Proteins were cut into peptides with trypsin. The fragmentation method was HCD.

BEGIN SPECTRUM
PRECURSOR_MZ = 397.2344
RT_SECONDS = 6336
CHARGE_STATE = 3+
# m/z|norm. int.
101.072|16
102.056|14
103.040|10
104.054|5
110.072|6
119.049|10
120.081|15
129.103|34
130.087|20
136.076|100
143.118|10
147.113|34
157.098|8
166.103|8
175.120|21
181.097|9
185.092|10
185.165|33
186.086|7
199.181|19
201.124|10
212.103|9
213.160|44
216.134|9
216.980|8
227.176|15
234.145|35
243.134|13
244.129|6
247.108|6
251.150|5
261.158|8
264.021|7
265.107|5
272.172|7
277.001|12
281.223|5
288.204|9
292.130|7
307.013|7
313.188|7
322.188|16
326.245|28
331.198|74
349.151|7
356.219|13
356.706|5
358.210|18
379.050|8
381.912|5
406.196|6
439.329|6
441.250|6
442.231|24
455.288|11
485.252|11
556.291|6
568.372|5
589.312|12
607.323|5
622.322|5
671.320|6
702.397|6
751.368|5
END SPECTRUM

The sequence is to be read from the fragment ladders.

For precursor m/z 397.2344 and charge 3+: neutral mass 1188.681 Da.

Starting from water plus a proton (19.018), the y series reads from the C-terminus:
y1 147.113: +128.095 = K
y2 234.145: +87.032 = S
y3 331.198: +97.053 = P
y5 622.322: +291.124 = a gap that fits Q + Y (order open)
y6 751.368: +129.046 = E
Last y -> MH+ (whole peptide): 438.32 = a gap that this step does not resolve

Starting from a proton (1.007), the b series reads from the N-terminus:
b2 213.160: +212.153 = a gap that fits L/I + V (order open)
b3 326.245: +113.085 = L/I
b4 439.329: +113.084 = L/I
b5 568.372: +129.043 = E

These steps get as far as [212.153 Da]LLE[291.124 Da]PSK, leaving the gaps open. Mass does not tell L from I, so L stands for either.

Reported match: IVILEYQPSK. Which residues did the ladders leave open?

212.153: IV, 212.152 by calculation
291.124: YQ, 291.122 by calculation
The whole peptide comes to 1188.675 Da, against 1188.681 measured.

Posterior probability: 99%
Fragment ions: y(1) +K (147.113); y(2) +S (234.145); y(3) +P (331.198); y(3)++ (166.103); y(5) +YQ (622.322); y(6) +E (751.368); b(2) +IV (213.160); b(3) +I (326.245); b(4) +L (439.329); b(5) +E (568.372); y(1)-H2O (129.103); y(1)-NH3 (130.087); y(2)-H2O (216.134); y(3)-H2O (313.188); y(3)-H2O++ (157.098); y(4)-H2O (441.250); y(4)-NH3 (442.231); a(2) (185.165); int PS (185.092); int IL-CO (199.181); int IL (227.176); int LE (243.134); int YQ (292.130); int ILE (356.219); int LEY (406.196); int VILE (455.288); imm Q (101.072); imm E (102.056); imm Y (136.076)